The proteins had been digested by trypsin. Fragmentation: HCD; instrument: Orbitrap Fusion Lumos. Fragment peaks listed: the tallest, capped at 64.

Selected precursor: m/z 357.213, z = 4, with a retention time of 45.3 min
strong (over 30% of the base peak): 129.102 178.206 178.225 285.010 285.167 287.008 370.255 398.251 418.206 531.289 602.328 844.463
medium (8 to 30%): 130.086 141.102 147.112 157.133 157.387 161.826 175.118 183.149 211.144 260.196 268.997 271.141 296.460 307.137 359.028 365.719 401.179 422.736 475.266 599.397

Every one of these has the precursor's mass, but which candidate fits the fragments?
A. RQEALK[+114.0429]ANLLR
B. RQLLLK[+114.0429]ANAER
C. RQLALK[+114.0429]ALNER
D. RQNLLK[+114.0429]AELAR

RQLALK[+114.0429]ALNER, candidate C.

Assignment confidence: high
Assignments:
175.118,y1 +R
418.206,y3 +NE
531.289,y4 +L
602.328,y5 +A
844.463,y6 +K[+114.0429]
422.736,y6 2+
285.167,b2 +RQ
398.251,b3 +L
401.179,y3-NH3
370.255,a3